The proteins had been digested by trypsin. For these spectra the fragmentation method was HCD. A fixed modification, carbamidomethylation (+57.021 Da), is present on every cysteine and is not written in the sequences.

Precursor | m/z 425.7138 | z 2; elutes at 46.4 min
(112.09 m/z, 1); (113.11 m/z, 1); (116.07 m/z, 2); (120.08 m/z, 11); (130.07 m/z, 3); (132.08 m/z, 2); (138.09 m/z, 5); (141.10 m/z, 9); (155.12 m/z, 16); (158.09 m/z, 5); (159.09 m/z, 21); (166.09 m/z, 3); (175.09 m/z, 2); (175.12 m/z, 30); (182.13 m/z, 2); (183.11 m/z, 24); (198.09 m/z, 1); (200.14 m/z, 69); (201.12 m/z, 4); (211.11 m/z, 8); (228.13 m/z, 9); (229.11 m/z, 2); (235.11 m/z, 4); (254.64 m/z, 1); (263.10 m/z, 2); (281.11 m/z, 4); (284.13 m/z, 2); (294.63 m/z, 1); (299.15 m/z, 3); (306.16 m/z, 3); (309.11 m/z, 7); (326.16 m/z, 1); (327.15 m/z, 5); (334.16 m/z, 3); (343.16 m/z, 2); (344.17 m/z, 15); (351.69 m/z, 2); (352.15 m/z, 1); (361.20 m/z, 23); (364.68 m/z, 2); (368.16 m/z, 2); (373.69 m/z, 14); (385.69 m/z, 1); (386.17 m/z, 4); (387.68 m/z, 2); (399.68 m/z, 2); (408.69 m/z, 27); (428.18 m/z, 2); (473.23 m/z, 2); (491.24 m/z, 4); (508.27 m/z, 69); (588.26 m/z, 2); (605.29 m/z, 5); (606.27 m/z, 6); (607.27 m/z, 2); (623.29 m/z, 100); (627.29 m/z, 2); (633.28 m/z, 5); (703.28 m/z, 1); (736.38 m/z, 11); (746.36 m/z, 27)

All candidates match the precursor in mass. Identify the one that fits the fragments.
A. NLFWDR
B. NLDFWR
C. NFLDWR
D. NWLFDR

Option B, NLDFWR. Matches among the b and y ions: 4 for A, 7 for B, 3 for C and 2 for D.

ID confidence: 0.99
Marked peaks:
175.12: y1
361.20: y2
508.27: y3
623.29: y4
736.38: y5
228.13: b2
343.16: b3
158.09: y1-17
344.17: y2-17
491.24: y3-17
605.29: y4-18
606.27: y4-17
211.11: b2-17
200.14: a2
235.11: DF-28 internal
263.10: DF internal
306.16: FW-28 internal
334.16: FW internal
112.09: Imm-R-17
120.08: Imm-F
159.09: Imm-W